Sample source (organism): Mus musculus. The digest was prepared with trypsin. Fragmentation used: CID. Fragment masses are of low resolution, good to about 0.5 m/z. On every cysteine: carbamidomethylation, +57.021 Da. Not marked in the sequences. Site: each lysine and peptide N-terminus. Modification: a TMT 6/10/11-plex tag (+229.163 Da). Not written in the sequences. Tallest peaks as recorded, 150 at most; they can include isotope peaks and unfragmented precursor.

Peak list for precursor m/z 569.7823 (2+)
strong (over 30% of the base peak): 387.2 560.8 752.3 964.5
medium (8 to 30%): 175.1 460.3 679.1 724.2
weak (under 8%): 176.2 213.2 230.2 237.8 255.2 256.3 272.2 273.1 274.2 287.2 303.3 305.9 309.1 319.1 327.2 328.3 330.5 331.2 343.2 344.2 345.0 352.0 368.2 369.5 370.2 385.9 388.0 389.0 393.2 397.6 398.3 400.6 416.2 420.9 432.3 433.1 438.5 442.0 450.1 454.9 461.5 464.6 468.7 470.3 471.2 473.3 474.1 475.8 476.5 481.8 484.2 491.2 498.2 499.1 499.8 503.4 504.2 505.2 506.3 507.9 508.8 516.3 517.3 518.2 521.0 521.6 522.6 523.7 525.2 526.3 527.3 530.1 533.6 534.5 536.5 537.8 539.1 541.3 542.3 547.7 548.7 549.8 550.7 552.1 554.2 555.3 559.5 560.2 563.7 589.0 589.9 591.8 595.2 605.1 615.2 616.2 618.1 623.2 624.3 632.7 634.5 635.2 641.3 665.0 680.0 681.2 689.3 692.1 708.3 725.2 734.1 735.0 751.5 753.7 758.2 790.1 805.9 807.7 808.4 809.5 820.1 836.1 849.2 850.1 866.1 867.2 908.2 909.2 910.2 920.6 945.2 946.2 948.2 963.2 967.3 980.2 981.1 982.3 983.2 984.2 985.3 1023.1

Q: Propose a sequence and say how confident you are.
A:
1. TEYEPDR [secure, 99%]

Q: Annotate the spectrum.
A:
y1	175.1
y2-H2O	272.2
b1	331.2
y3-NH3	370.2
y3	387.2
y3 M+1	388.0
b2	460.3
y4	516.3
p-H2O(2+)	560.8
b3	623.2
b3 M+1	624.3
y5	679.1
y5 M+1	680.0
b4	752.3
y6	808.4
y6 M+1	809.5
b6	964.5

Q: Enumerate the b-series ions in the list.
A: b1, b2, b3, b4 and b6.

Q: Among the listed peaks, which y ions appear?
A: y1, y3, y4, y5 and y6.

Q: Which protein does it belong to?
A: Neuronal vesicle trafficking-associated protein 1 (Nsg1, Q62092), residues 50 to 56.